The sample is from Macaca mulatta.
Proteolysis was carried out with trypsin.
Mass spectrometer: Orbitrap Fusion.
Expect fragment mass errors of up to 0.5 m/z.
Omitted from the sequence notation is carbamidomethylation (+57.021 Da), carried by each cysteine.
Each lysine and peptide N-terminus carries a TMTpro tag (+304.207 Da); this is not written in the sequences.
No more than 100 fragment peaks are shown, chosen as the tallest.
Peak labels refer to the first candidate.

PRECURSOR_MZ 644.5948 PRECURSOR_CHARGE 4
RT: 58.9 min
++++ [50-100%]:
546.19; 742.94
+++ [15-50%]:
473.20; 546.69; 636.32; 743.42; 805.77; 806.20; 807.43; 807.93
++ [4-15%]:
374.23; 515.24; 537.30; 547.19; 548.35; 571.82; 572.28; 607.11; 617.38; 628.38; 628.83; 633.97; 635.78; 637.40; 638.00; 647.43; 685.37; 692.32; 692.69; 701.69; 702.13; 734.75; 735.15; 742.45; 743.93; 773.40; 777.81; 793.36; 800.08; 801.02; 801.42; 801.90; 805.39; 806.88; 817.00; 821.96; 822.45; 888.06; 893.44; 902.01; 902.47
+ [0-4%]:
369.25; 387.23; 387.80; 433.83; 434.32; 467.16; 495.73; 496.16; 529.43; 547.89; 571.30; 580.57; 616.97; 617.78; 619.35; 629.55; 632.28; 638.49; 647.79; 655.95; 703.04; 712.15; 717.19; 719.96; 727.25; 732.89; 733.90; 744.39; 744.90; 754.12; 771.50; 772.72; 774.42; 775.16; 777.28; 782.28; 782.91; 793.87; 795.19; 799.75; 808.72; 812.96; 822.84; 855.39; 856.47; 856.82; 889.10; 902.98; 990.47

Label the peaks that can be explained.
[(374.23, "y4"), (473.20, "y5 +V"), (636.32, "y6 +Y"), (773.40, "y7 +H"), (990.47, "y9 +GC"), (546.19, "y10^2 +T"), (571.82, "b4^2"), (628.38, "b5^2 +L"), (742.94, "b7^2 +ND"), (793.36, "b8^2 +T"), (902.47, "b10^2 +GC"), (637.40, "y6 isotope"), (774.42, "y7 isotope")]

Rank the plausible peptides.
1. KEYILNDTGCHYVGAAR: 99%

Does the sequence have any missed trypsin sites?
After K1; 1 in total.

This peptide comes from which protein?
Protein-glutamine gamma-glutamyltransferase 4 (TGM4, A0A5F8AHV0), residues 156 to 172 (other genes whose proteins hold it: 1).

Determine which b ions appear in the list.
b4, b5, b7, b8 and b10.

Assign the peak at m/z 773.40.
The ion at m/z 773.40 is y7, corresponding to the last 7 residues (HYVGAAR), charge 1+.